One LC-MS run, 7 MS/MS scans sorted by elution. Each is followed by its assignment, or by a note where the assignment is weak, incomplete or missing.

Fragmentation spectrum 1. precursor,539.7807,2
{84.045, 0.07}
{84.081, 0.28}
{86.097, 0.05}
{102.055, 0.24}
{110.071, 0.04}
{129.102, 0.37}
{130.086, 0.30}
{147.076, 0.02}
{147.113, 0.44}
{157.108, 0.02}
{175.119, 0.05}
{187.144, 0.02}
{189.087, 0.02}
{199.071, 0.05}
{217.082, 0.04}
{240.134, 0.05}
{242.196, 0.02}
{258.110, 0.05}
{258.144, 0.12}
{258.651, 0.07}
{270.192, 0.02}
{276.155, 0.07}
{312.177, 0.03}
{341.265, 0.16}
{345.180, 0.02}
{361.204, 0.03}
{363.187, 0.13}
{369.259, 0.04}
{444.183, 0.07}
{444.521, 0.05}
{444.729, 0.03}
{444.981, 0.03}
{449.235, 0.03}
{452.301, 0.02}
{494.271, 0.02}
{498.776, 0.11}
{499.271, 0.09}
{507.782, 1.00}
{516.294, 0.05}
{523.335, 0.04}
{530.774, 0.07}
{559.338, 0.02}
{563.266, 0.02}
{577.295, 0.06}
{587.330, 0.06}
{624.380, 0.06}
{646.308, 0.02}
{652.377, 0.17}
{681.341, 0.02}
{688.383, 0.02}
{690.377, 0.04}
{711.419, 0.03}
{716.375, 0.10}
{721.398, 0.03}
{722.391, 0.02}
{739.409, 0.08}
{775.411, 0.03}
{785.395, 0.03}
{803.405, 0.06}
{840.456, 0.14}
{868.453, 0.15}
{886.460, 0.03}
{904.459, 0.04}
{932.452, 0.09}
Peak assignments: 147.11 y1 +K; 276.16 y2 +E; 363.19 y3 +S; 563.27 y5 +AE; 270.19 b2 +RL; 369.26 b3 +V; 516.29 b4 +M[+15.9949]; 258.65 b4^2; 587.33 b5 +A; 716.38 b6 +E; 803.41 b7 +S; 932.45 b8 +E; 129.10 y1-18; 130.09 y1-17; 258.14 y2-18; 345.18 y3-18; 646.31 y6-64; 452.30 b4-64; 499.27 b4-17; 523.34 b5-64; 652.38 b6-64; 739.41 b7-64; 785.40 b7-18; 868.45 b8-64; 242.20 a2; 341.27 a3; 559.34 a5; 688.38 a6; 775.41 a7; 904.46 a8; 507.78 precursor-64^2; 530.77 precursor-18^2; 84.05 imm(E-18); 84.08 imm(K-17); 86.10 imm(L/I); 102.06 imm(E)
Peptide: RLVM[+15.9949]AESEK
Confidence: 0.99
Modified residues: oxidation on M4; Observed mass: 1077.547 Da

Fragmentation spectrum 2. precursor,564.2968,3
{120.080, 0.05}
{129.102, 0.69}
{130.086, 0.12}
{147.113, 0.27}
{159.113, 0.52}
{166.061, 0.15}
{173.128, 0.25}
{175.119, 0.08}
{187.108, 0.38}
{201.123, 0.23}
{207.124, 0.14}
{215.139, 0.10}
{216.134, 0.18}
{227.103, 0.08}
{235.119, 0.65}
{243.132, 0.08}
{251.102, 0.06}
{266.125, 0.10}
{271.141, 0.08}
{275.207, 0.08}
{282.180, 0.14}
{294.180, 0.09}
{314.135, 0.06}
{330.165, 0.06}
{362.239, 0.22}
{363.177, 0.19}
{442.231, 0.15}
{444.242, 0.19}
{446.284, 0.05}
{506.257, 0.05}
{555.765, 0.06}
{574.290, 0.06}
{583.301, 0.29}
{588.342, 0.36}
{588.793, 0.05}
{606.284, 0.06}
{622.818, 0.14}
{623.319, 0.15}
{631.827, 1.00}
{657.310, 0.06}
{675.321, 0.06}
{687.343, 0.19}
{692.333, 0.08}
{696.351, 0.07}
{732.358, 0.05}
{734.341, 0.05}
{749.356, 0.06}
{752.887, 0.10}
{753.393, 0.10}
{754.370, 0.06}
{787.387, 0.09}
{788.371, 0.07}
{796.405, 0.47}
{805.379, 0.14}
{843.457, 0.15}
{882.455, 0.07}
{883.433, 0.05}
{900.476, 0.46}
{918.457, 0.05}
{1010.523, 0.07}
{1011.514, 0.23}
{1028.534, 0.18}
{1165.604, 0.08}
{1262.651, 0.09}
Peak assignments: 147.11 y1 +K; 275.21 y2 +K; 362.24 y3 +S; 843.46 y8; 900.48 y9 +G; 1028.53 y10 +Q; 1165.60 y11 +H; 583.30 y11^2; 1262.65 y12 +P; 631.83 y12^2; 696.35 y13^2 +E; 752.89 y14^2 +L; 796.41 y15^2 +S; 187.11 b2 +VS; 129.10 y1-18; 130.09 y1-17; 442.23 y9-17^2; 1010.52 y10-18; 1011.51 y10-17; 506.26 y10-17^2; 574.29 y11-18^2; 622.82 y12-18^2; 623.32 y12-17^2; 687.34 y13-18^2; 282.18 b3-18; 159.11 a2; 173.13 internal SL-28; 201.12 internal SL; 207.12 internal PH-28; 215.14 internal LE-28; 216.13 internal SK; 227.10 internal EP; 235.12 internal PH; 243.13 internal LE; 266.13 internal HQ; 314.14 internal PES; 330.17 internal SLE; 363.18 internal PHQ; 753.39 y14^2+i
Peptide: VSLEPHQGPGTPESKK
Confidence: 0.99
Modified residues: none; Observed mass: 1689.869 Da

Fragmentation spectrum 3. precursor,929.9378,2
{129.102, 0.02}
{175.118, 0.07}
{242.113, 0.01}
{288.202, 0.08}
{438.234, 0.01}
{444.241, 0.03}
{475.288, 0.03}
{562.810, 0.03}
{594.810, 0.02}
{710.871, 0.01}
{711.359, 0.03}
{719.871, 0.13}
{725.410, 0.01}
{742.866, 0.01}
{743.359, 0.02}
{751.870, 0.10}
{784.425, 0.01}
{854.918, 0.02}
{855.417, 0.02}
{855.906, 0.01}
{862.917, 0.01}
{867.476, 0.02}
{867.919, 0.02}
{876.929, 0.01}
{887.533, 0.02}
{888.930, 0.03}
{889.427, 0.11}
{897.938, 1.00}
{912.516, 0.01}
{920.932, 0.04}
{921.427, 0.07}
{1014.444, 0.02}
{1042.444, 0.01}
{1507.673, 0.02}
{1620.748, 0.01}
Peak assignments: 175.12 y1 +R; 288.20 y2 +L; 594.81 y9^2; 751.87 y12^2 +QGE; 242.11 b2 +[+42.0106]-AQ; 1042.44 b9; 867.48 y7-64; 562.81 y9-64^2; 719.87 y12-64^2; 742.87 y12-18^2; 743.36 y12-17^2; 1507.67 b13-64; 1620.75 b14-64; 1014.44 a9; 897.94 precursor-64^2; 920.93 precursor-18^2; 921.43 precursor-17^2
Peptide: [+42.0106]-AQDQGEKENPM[+15.9949]RELR
Confidence: 0.90
Modified residues: acetylation on the N-terminus and oxidation on M11; Observed mass: 1857.861 Da

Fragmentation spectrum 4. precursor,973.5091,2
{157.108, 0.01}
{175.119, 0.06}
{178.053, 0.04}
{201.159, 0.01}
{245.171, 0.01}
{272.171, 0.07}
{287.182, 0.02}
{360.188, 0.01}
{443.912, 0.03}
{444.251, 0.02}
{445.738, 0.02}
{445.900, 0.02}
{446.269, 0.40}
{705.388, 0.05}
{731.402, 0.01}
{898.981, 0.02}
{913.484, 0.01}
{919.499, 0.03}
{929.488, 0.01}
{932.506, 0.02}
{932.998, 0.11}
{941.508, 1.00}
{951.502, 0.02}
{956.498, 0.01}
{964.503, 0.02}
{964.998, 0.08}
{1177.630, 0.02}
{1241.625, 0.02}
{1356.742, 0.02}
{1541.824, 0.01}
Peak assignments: 175.12 y1 +R; 705.39 y7; 1356.74 y13; 1241.63 b11; 157.11 y1-18; 360.19 y3-17; 1177.63 b11-64; 287.18 a3; 941.51 precursor-64^2; 964.50 precursor-18^2; 965.00 precursor-17^2
Peptide: RASM[+15.9949]QPIQIAEGTGITTR
Confidence: 0.60
Other contenders: other (0.40)
Observed mass: 1945.004 Da

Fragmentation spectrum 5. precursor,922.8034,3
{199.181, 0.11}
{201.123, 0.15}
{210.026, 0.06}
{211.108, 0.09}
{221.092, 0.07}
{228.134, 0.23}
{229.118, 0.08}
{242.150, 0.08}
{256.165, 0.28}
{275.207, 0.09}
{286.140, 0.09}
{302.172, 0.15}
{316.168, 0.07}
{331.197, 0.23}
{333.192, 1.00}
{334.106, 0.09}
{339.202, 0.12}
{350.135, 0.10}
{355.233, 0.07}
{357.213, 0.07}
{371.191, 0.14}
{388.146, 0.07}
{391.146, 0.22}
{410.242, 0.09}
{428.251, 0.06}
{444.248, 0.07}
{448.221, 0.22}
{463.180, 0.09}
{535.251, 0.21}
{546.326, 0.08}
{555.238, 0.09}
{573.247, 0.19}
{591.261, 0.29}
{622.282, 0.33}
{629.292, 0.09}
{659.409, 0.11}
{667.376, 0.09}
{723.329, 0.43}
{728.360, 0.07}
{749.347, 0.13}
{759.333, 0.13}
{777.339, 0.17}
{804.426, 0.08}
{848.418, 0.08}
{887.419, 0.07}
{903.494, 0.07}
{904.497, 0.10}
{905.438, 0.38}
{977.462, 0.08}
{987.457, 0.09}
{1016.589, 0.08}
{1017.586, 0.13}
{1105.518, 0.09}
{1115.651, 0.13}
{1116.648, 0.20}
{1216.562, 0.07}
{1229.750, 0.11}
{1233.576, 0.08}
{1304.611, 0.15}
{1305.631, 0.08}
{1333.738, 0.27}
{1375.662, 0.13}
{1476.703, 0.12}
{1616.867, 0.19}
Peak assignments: 331.20 y3 +PSK; 546.33 y5 +SK; 659.41 y6 +L; 1333.74 y12; 667.38 y12^2; 355.23 b3 +ILQ; 199.18 a2
Peptide: ILQM[+15.9949]AEGIDIGEM[+15.9949]PSYDLVLSKPSK
Confidence: 0.60
Other contenders: other (0.40)
Observed mass: 2765.388 Da

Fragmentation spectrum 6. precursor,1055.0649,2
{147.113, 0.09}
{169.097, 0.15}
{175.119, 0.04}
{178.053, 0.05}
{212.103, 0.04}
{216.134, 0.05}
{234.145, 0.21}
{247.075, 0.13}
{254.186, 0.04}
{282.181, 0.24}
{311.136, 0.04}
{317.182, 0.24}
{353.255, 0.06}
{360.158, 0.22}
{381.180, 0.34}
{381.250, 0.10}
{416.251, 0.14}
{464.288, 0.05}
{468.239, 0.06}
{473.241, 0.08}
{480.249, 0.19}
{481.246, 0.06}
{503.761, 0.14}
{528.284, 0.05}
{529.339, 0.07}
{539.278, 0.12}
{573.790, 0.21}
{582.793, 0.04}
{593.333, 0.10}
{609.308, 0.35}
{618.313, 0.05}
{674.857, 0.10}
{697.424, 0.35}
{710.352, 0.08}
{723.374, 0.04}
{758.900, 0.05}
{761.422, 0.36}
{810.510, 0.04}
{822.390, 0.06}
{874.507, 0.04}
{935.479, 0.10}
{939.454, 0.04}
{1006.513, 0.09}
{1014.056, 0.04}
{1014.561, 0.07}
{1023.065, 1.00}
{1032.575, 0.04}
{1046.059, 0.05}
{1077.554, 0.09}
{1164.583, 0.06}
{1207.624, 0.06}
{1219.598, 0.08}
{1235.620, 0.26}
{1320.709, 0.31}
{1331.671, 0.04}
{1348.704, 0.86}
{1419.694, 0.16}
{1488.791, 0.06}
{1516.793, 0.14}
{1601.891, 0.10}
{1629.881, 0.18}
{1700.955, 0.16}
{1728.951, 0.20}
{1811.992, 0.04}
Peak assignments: 147.11 y1 +K; 234.15 y2 +S; 381.18 y3 +M[+15.9949]; 480.25 y4 +V; 593.33 y5 +L; 761.42 y7 +PA; 874.51 y8 +L; 1032.58 y10 +SA; 822.39 b7; 935.48 b8 +L; 1006.51 b9 +A; 1077.55 b10 +A; 539.28 b10^2; 1164.58 b11 +S; 582.79 b11^2; 1235.62 b12 +A; 618.31 b12^2; 1348.70 b13 +L; 674.86 b13^2; 1516.79 b15 +PA; 758.90 b15^2; 1629.88 b16 +L; 1728.95 b17 +V; 216.13 y2-18; 317.18 y3-64; 416.25 y4-64; 697.42 y7-64; 810.51 y8-64; 1014.56 y10-18; 573.79 b11-18^2; 609.31 b12-18^2; 1331.67 b13-17; 1811.99 b18-64; 1207.62 a12; 1320.71 a13; 1488.79 a15; 1601.89 a16; 1700.96 a17; 1023.07 precursor-64^2; 1046.06 precursor-18^2; 169.10 internal PA; 282.18 internal ALP; 381.25 internal PALV; 528.28 internal PALVM[+15.9949]
Peptide: RYAIC[+57.0215]SALAASALPALVM[+15.9949]SK
Confidence: 0.99
Modified residues: carbamidomethylation on C5 and oxidation on M18; Observed mass: 2108.115 Da

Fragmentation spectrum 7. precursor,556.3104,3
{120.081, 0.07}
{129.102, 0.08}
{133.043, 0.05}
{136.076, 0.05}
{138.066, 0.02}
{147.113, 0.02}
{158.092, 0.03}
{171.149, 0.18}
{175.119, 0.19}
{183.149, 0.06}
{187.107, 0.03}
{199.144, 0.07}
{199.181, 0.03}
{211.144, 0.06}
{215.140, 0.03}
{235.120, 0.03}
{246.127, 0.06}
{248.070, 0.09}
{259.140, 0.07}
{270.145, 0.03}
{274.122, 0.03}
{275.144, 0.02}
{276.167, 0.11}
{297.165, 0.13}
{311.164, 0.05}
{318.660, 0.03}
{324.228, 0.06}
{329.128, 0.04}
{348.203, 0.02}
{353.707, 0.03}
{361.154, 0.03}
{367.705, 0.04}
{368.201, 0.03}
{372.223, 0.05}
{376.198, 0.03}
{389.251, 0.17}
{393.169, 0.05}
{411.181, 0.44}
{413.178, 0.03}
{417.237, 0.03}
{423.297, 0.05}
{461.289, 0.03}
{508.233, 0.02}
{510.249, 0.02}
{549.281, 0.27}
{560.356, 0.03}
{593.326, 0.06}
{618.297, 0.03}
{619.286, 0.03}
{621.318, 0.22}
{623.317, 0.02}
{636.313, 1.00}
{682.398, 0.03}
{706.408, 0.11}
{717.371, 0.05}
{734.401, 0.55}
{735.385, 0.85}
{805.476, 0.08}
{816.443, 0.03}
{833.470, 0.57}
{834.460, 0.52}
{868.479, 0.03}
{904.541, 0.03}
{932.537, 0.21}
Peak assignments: 175.12 y1 +R; 276.17 y2 +T; 389.25 y3 +L; 549.28 y4 +C[+57.0215]; 275.14 y4^2; 636.31 y5 +S; 318.66 y5^2; 735.39 y6 +V; 274.12 b2 +C[+57.0215]L; 411.18 b3 +H; 508.23 b4 +P; 621.32 b5 +L; 311.16 b5^2; 734.40 b6 +L; 367.71 b6^2; 833.47 b7 +V; 417.24 b7^2; 932.54 b8 +V; 158.09 y1-17; 259.14 y2-17; 372.22 y3-17; 618.30 y5-18; 619.29 y5-17; 717.37 y6-18; 816.44 y7-18; 393.17 b3-18; 133.04 a1; 246.13 a2; 593.33 a5; 706.41 a6; 805.48 a7; 904.54 a8; 171.15 internal VV-28; 183.15 internal PL-28; 187.11 internal VS; 199.14 internal VV; 211.14 internal PL; 215.14 internal LT; 235.12 internal HP; 248.07 internal SC[+57.0215]; 324.23 internal PLL; 348.20 internal LHP; 361.15 internal SC[+57.0215]L; 423.30 internal PLLV; 461.29 internal LHPL
Peptide: C[+57.0215]LHPLLVVVSC[+57.0215]LTR
Confidence: 0.99
Modified residues: carbamidomethylation on C1 and carbamidomethylation on C11; Observed mass: 1665.909 Da

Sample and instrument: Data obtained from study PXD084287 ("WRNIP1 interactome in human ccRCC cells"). Source organism: Homo sapiens. WRNIP1 was immunoprecipitated from human clear cell renal cell carcinoma 786-O cells, treated with the proteasome inhibitor MG132, to identify its binding partners by mass spectrometry. Sample details: strain: 786-O; material: cell lysate immunoprecipitate; health: clear cell renal cell carcinoma; treatment: MG132; time: 6 h; extract: anti-WRNIP1 immunoprecipitation. The proteins were cleaved with trypsin. Acquisition details: instrument Q Exactive HF, fragmentation HCD.